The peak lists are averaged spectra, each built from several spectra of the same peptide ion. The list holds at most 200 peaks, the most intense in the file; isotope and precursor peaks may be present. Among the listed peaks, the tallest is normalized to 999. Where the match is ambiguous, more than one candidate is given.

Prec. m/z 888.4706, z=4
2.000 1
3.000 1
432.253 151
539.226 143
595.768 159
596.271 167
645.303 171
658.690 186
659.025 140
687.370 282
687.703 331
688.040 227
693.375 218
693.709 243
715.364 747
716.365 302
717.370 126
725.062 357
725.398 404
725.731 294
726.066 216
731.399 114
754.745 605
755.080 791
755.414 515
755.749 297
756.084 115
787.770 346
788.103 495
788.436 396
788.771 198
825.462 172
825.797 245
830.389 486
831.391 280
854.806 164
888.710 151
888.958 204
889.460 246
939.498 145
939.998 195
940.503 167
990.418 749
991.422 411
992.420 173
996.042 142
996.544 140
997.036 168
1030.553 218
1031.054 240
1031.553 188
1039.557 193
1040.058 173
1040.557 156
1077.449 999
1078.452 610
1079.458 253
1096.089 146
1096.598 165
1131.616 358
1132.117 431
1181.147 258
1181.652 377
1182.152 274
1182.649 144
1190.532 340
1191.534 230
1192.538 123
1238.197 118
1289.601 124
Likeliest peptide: KLPVDVKPGNVILC(cam)ADGTISLAVLSC(cam)DPDAGTVR
Match confidence: probable
PTMs: carbamidomethylation on C14 and carbamidomethylation on C26
Elemental formula: C153H260N42O50S2
Calculated mass: 3549.8535 Da
Matched intensity: 81%
Bond coverage: 11 of 33
Order taken from the database: K1-T18, P28-A30, G31-R34
Annotated peaks:
  432.253 y4
  539.226 y10++
  595.768 y11++
  596.271 y11++ M+1
  645.303 y12++
  693.375 b20+++
  693.709 b20+++ M+1
  715.364 y7
  716.365 y7 M+1
  717.370 y7 M+2
  754.745 b22+++
  755.080 b22+++ M+1
  755.414 b22+++ M+2
  755.749 b22+++ M+3
  787.770 b23+++
  788.103 b23+++ M+1
  788.436 b23+++ M+2
  788.771 b23+++ M+3
  825.462 b24+++
  825.797 b24+++ M+1
  830.389 y8
  831.391 y8 M+1
  939.498 b18++
  939.998 b18++ M+1
  940.503 b18++ M+2
  990.418 y9
  991.422 y9 M+1
  992.420 y9 M+2
  996.042 b19++
  996.544 b19++ M+1
  997.036 b19++ M+2
  1030.553 b20-H2O++
  1031.054 b20-H2O++ M+1
  1031.553 b20-H2O++ M+2
  1039.557 b20++
  1040.058 b20++ M+1
  1040.557 b20++ M+2
  1077.449 y10
  1078.452 y10 M+1
  1079.458 y10 M+2
  1096.089 b21++
  1096.598 b21++ M+1
  1131.616 b22++
  1132.117 b22++ M+1
  1181.147 b23++
  1181.652 b23++ M+1
  1182.152 b23++ M+2
  1182.649 b23++ M+3
  1190.532 y11
  1191.534 y11 M+1
  1192.538 y11 M+2
  1289.601 y12

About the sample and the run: This sample is of Zea mays origin. Ions fragmented via CID.